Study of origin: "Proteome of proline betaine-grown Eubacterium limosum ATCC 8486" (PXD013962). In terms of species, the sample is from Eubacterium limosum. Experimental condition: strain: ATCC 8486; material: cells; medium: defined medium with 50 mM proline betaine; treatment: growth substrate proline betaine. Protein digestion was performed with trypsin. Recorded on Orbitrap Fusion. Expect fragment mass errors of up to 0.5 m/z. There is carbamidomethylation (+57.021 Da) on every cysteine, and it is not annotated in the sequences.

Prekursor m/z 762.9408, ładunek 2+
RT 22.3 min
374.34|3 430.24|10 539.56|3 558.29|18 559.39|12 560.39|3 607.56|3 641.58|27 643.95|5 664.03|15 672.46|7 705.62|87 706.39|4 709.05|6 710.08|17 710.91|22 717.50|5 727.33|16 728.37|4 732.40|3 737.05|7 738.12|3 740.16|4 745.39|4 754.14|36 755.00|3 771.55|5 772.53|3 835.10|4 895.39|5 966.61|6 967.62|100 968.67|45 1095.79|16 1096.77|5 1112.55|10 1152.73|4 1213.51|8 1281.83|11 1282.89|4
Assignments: y5 at 559.39, y6 at 672.46, y7 at 771.55, y9 at 967.62, y10 at 1095.79, y12 at 1281.83, y12++ at 641.58, y13++ at 705.62, b4 at 430.24, b5 at 558.29, b9 at 966.61, b11 at 1152.73, p-H2O++ at 754.14, y5 13C at 560.39, y7 13C at 772.53, y9 13C at 968.67, y10 13C at 1096.77, y12 13C at 1282.89
Possible identities:
* DKGEKPVVLGEVVR (0.99)
PTMs: none; Calculated monoisotopic mass: 1523.8671 Da; Mass error: -0.1 ppm; Share of listed intensity explained: 72%; Backbone bonds with an ion: 8 of 13; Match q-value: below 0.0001; Taxon: Eubacterium limosum; Observed mass: 1523.867 Da; Order taken from the database: G3-E4, P6-V7, G10-E11, V12-R14